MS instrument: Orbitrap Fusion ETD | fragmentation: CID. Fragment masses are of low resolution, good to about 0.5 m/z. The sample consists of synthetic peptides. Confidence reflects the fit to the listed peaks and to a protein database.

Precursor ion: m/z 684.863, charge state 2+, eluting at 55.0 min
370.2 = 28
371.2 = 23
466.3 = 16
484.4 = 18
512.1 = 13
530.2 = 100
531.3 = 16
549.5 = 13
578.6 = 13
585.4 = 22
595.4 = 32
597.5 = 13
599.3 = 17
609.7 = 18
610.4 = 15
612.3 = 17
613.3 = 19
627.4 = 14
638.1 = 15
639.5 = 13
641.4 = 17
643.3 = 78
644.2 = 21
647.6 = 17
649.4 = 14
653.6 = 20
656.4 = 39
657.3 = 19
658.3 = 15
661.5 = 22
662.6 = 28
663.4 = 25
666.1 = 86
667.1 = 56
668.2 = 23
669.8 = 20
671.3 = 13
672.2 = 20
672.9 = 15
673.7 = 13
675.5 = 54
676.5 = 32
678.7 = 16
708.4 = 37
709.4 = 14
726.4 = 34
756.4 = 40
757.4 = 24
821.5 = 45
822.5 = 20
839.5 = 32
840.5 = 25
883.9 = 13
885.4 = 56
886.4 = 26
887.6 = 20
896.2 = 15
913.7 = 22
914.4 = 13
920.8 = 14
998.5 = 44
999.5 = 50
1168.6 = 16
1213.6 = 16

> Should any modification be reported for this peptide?
Yes, it carries carbamidomethylation on C9.

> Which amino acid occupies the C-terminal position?
Histidine [H].

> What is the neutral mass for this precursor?
The calculation (m/z − 1.00728) × 2 returns 1367.711 Da.

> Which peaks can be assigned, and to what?
  370.2 y3 +DVH
  530.2 y4 +C(cam)
  643.3 y5 +I
  756.4 y6 +L
  885.4 y7 +E
  998.5 y8 +L
  549.5 y9++ +V
  1168.6 y10 +A
  641.4 y11++ +I
  371.2 b4
  484.4 b5 +L
  613.3 b6 +E
  726.4 b7 +L
  839.5 b8 +I
  999.5 b9 +C(cam)
  1213.6 b11 +DV
  466.3 b5-H2O
  595.4 b6-H2O
  708.4 b7-H2O
  675.5 p-H2O++
  531.3 y4 13C
  644.2 y5 13C
  709.4 b7-H2O 13C
  757.4 y6 13C
  886.4 y7 13C

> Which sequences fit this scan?
SIAVLELIC(cam)DVH
Estimated confidence: 0.99

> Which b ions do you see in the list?
b4, b5, b6, b7, b8, b9 and b11.

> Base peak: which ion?
Identity of m/z 530.2: y4 - the last 4 residues (CDVH), charge 1+.

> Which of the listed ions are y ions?
y3, y4, y5, y6, y7, y8, y9, y10 and y11.